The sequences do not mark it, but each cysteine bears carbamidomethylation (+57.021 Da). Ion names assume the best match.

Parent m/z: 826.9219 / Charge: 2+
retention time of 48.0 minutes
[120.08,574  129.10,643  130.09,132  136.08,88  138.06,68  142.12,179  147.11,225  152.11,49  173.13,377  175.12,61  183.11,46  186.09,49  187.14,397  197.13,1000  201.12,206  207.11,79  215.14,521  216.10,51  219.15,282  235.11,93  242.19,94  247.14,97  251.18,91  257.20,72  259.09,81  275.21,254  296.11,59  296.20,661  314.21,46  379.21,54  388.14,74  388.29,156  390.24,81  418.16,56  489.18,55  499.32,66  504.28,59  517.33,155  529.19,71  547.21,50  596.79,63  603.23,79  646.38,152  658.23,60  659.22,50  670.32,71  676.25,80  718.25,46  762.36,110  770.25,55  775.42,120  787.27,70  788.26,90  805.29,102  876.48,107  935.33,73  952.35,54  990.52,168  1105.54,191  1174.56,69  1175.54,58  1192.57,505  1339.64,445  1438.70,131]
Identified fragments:
y1: 147.11
y2: 275.21
y3: 388.29
y4: 517.33
y5: 646.38
y6: 775.42
y7: 876.48
y8: 990.52
y9: 1105.54
y10: 1192.57
y10^2: 596.79
y11: 1339.64
y11^2: 670.32
y12: 1438.70
b2: 215.14
b3: 314.21
y1-18: 129.10
y1-17: 130.09
y2-18: 257.20
y4-18: 499.32
y10-18: 1174.56
y10-17: 1175.54
b2-18: 197.13
b3-18: 296.20
a2: 187.14
int TV-28: 173.13
int TV-18: 183.11
int TV: 201.12
int FS-28: 207.11
int NT: 216.10
int VF-28: 219.15
int FS: 235.11
int IK: 242.19
int VF: 247.14
int EE: 259.09
int EEE: 388.14
int SDNT: 418.16
int TEEE: 489.18
imm. F: 120.08
Call: ITVFSDNTEEEIKK
How sure: 99%
Modifications: none | Calculated monoisotopic mass: 1651.8305 Da | Precursor mass error: -0.7 ppm | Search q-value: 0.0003 | Neutral mass: 1651.829 Da | Order taken from the database: I1-T2

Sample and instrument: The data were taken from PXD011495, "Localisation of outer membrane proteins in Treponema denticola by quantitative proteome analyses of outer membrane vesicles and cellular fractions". The biological source of the sample is Treponema denticola ATCC 35405. Conditions of this sample: strain: ATCC 35405. Digestion protease: trypsin. Fragmentation by HCD; spectra measured on Q Exactive.